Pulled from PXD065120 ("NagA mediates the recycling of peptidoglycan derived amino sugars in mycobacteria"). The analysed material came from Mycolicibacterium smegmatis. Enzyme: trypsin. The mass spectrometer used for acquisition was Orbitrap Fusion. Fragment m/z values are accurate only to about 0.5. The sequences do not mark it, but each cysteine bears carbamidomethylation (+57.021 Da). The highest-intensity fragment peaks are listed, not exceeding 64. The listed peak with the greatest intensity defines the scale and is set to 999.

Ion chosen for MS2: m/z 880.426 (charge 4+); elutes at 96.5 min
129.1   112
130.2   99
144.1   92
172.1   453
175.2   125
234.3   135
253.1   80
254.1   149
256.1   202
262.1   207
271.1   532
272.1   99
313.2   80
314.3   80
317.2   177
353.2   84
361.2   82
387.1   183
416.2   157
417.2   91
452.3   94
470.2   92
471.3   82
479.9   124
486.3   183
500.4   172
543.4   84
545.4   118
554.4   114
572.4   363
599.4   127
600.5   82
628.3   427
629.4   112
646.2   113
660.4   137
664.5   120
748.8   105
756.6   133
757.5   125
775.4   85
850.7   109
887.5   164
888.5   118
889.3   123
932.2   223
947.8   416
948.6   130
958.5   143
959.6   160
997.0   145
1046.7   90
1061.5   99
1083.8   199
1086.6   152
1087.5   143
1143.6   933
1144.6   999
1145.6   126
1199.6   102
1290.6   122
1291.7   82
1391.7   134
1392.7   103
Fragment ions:
175.2  y1
416.2  y3
628.3  y5
887.5  y7
958.5  y8
479.9  y8^2
1086.6  y9
1199.6  y10
664.5  y11^2
947.8  y24^3
1083.8  y27^3
172.1  b2
271.1  b3
253.1  b3-18
254.1  b3-17
144.1  a2
629.4  y5 iso1
888.5  y7 iso1
Best hit: NGVFNFPQSGTHNWAYWGQQLQAMKPDLQR, probable, 90%
Modified residues: none
Calculated monoisotopic mass: 3517.6738 Da
Cleavages seen: 11 of 29
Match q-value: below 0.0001
Organism: Mycolicibacterium smegmatis
Observed mass: 3517.675 Da
Residues the ladder does not order: N1-G2, F4-F6, P7-Q19, M24-K25, P26-D27, L28-Q29